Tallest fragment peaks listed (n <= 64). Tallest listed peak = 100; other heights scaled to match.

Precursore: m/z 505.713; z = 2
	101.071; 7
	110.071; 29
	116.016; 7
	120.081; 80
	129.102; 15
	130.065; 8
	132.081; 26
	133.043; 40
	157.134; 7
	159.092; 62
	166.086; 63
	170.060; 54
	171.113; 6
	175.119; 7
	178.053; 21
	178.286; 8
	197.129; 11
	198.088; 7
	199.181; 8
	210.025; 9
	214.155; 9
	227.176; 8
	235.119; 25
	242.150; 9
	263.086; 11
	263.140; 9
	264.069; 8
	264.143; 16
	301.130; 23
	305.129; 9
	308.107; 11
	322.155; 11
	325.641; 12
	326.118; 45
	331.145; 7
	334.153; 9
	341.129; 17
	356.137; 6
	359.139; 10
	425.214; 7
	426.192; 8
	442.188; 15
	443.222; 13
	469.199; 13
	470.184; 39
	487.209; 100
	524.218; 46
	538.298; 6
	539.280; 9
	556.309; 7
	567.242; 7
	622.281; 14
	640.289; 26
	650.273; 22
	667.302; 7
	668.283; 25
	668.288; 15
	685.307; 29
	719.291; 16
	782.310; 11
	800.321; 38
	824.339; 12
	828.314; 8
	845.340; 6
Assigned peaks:
166.086,y1
326.118,y2
524.218,y4
331.145,y5^2+
824.339,y6
487.209,b3
685.307,b5
845.340,b6
308.107,y2-H2O
469.199,b3-H2O
667.302,b5-H2O
334.153,b5-H2O^2+
322.155,a2
235.119,int(HP)
301.130,int(YH)
341.129,int(PTC[Carbamidomethyl]-H2O)
359.139,int(PTC[Carbamidomethyl])
110.071,immonium H
120.081,immonium F
133.043,immonium C(cam)
159.092,immonium W
Sequences that fit:
1. WYHPTC[Carbamidomethyl]F [firm]
Modifications: carbamidomethylation on C6 | Chemical formula: C49H59N11O11S | Intensity explained: 52% | Protein match: Poly [ADP-ribose] polymerase 1 (Parp1, P11103) | Organism: Mus musculus

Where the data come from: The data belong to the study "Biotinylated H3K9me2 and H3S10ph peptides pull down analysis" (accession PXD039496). The sample analysed here came from Mus musculus. The digestion used trypsin. Which instrument? Orbitrap Fusion Lumos. Where isotope peaks gave a fragment's charge, it was converted to its singly charged m/z.